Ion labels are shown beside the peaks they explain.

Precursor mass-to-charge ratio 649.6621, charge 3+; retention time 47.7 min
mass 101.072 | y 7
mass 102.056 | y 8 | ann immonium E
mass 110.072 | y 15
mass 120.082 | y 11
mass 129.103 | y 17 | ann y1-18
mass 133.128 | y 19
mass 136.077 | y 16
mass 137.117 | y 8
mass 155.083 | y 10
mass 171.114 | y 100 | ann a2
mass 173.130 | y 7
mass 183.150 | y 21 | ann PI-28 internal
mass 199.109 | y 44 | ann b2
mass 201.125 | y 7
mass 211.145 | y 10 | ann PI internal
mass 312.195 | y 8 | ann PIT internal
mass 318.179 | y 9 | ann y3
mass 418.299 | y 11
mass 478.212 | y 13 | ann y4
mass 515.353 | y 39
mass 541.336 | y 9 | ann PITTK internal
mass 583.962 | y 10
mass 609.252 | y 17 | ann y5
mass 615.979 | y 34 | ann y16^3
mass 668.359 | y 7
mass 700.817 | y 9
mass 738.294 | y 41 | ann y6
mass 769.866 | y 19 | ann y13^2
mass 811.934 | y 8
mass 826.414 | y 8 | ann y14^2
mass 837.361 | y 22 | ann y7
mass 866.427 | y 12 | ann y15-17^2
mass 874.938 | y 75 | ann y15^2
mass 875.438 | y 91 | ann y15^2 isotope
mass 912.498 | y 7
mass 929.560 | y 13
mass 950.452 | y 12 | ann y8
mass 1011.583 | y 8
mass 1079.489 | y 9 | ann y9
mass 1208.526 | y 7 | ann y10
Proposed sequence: TPPITTKEELVEMC(cam)NGK
Probability: 0.99
PTMs: carbamidomethylation on C14
Molecular formula: C82H139N21O29S2
Calculated mass: 1945.9489 Da
Matched intensity: 73%
From protein: Zinc finger CCCH domain-containing protein 13 (ZC3H13, Q5T200)
Location: 1033-1049
Taxon: Homo sapiens
Precursor neutral mass: 1945.964 Da

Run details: Sample source (organism): Homo sapiens. The sample: extract: whole proteome; method: triplex SILAC (light/medium/heavy), basic reversed-phase fractionation, Q Exactive; silac mix: light DMSO, medium lenalidomide 1 uM, heavy lenalidomide 10 uM; fraction: 20. Digestion was done with trypsin. The experiment used HCD for fragmentation.